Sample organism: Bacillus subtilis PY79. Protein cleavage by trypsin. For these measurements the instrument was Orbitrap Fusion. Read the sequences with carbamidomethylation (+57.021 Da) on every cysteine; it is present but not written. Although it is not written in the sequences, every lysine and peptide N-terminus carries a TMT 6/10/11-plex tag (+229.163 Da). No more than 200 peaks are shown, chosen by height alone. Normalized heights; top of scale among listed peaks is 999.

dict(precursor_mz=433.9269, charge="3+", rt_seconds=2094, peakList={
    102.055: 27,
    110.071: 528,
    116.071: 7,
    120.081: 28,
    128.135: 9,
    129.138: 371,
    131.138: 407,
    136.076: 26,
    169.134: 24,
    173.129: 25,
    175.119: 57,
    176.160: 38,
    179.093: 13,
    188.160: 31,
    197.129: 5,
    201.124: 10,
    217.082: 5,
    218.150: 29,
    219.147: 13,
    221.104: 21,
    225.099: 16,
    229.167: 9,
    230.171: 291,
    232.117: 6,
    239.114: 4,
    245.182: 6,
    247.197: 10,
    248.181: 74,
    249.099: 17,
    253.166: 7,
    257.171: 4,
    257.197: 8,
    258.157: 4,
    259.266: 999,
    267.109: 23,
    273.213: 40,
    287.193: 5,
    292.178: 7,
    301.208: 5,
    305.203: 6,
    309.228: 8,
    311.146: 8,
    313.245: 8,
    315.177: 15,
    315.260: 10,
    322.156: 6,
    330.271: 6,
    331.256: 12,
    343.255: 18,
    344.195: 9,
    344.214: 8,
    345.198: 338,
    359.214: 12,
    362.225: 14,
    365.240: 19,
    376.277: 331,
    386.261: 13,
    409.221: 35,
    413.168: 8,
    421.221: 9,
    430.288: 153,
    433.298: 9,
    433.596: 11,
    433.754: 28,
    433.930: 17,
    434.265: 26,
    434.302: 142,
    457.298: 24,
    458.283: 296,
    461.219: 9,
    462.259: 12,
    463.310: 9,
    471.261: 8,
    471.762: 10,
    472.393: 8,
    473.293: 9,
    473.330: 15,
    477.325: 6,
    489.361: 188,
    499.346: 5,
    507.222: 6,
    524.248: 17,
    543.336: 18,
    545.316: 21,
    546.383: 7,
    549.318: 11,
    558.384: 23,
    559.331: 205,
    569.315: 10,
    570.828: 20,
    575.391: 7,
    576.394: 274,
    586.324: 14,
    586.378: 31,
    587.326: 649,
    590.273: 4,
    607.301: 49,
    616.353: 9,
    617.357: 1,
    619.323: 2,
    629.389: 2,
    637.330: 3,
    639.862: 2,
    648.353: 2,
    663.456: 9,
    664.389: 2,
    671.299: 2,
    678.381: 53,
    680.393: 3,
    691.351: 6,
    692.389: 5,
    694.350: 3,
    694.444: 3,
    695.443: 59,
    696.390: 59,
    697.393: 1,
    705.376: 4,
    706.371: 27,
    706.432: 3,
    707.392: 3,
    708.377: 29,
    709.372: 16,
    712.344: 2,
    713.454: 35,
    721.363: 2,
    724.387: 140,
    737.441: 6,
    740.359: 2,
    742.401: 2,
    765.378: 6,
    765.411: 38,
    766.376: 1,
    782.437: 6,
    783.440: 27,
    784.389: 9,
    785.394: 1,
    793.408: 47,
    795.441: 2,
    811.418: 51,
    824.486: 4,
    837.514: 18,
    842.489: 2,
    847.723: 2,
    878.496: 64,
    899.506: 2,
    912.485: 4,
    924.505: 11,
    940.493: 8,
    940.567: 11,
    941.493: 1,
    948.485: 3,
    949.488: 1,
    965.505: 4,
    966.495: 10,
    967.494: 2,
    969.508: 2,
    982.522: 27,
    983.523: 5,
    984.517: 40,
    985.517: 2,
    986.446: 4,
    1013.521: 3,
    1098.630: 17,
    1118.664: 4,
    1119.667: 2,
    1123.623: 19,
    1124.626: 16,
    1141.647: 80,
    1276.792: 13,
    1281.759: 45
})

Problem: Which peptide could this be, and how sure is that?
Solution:
* DIEHSLK - 99%

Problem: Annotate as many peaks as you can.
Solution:
mz,ion
102.055,E immonium
110.071,H immonium
128.135,tag reporter
129.138,tag reporter
131.138,tag reporter
173.129,internal-SL-CO
201.124,internal-SL
225.099,internal-HS
230.171,tag ion
239.114,internal-EH-CO
245.182,y2++
249.099,internal-EH-H2O
267.109,internal-EH
345.198,b1+
376.277,y1+
430.288,a2+
433.930,precursor+++
434.265,precursor+++ isotope
458.283,b2+
489.361,y2+
558.384,y3-H2O+
559.331,a3+
569.315,b3-H2O+
576.394,y3+
587.326,b3+
695.443,y4-H2O+
696.390,a4+
697.393,a4+ isotope
706.371,b4-H2O+
713.454,y4+
724.387,b4+
793.408,b5-H2O+
811.418,b5+
824.486,y5-H2O+
842.489,y5+
924.505,b6+

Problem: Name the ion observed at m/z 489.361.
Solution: You are looking at y2+ at m/z 489.361, which corresponds to the last 2 residues (LK), charge 1+.

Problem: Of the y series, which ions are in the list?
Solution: y1, y2, y3, y4 and y5.